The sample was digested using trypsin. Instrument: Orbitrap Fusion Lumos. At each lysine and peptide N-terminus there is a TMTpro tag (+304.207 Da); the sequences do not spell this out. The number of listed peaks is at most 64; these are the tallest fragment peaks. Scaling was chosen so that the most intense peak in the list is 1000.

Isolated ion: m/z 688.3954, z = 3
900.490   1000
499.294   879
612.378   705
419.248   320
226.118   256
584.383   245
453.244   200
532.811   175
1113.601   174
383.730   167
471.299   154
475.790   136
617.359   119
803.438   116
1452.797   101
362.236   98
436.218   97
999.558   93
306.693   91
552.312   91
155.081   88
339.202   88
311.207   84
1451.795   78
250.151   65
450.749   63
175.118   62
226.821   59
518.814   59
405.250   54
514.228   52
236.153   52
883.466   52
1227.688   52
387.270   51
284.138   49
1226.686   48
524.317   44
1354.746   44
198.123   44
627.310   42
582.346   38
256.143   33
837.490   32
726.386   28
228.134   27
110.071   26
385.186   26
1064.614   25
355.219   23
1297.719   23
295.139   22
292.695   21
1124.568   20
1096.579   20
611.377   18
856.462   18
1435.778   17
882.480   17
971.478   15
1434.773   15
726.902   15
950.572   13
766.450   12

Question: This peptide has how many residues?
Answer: 16 amino acid residues.

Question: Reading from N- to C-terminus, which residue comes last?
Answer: The residue is arginine (R).

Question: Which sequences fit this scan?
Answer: GHIPGALNVPWTELVR
Certainty: 99%

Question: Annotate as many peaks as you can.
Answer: 110.071 H immonium, 155.081 int(PG), 175.118 y1, 226.118 int(PGA), 228.134 int(LN), 250.151 b2++, 256.143 int(PW-CO), 284.138 int(PW), 306.693 b3++, 339.202 int(IPGA), 355.219 b4++, 362.236 b1, 383.730 b5++, 385.186 int(PWT), 387.270 y3, 419.248 b6++, 450.749 y7++, 453.244 int(PGALN), 471.299 a2, 475.790 b7++, 499.294 b2, 514.228 int(PWTE), 532.811 b8++, 552.312 int(PGALNV), 582.346 b9++, 584.383 a3, 612.378 b3, 617.359 y5, 627.310 int(PWTEL), 766.450 b5, 803.438 y6, 837.490 b6, 882.480 y7-H2O, 883.466 y7-NH3, 900.490 y7, 950.572 b7, 999.558 y8, 1064.614 b8, 1096.579 y9-NH3, 1113.601 y9, 1226.686 y10, 1227.688 y10 M+1, 1297.719 y11, 1354.746 y12, 1434.773 y13-NH3, 1435.778 y13-NH3 M+1, 1451.795 y13, 1452.797 y13 M+1

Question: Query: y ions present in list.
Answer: y1, y3, y5, y6, y7, y8, y9, y10, y11, y12 and y13.

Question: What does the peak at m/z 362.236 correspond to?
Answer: The peak at m/z 362.236 comes from b1, that is, the first residue (G), charge 1+.

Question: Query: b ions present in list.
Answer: b1, b2, b3, b4, b5, b6, b7, b8 and b9.